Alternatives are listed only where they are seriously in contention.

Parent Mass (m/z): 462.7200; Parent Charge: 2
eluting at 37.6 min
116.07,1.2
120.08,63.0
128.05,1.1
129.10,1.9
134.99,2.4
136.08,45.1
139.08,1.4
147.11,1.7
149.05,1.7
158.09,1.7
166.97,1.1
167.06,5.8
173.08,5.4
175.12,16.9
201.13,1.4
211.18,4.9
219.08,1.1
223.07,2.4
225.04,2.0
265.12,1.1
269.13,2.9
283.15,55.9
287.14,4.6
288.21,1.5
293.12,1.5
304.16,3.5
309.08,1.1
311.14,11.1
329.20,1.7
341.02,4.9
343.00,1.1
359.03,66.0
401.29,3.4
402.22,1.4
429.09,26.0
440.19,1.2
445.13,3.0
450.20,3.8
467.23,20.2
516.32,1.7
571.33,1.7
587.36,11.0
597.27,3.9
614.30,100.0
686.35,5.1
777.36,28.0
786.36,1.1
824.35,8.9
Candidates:
1. FYFYER: 99%
Modifications: none
Chemical formula: C47H57N9O11
Mass error: +8.3 ppm
Share of listed intensity explained: 67%
From protein: DnaJ homolog subfamily C member 10 (DNAJC10, Q8IXB1)
Position in protein: 748-753
Protein's organism: Homo sapiens
Precursor neutral mass: 923.425 Da
Peak identities:
y1 175.12
y2 304.16
y3 467.23
y4 614.30
y5 777.36
b2 311.14
y1-NH3 158.09
y2-NH3 287.14
y3-NH3 450.20
y4-NH3 597.27
a2 283.15
int(YE-CO) 265.12
int(YE) 293.12
int(FYE) 440.19
imm(F) 120.08
imm(Y) 136.08

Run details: Sample from Homo sapiens. The peptides come from proteins digested with trypsin. Fragmentation type: HCD.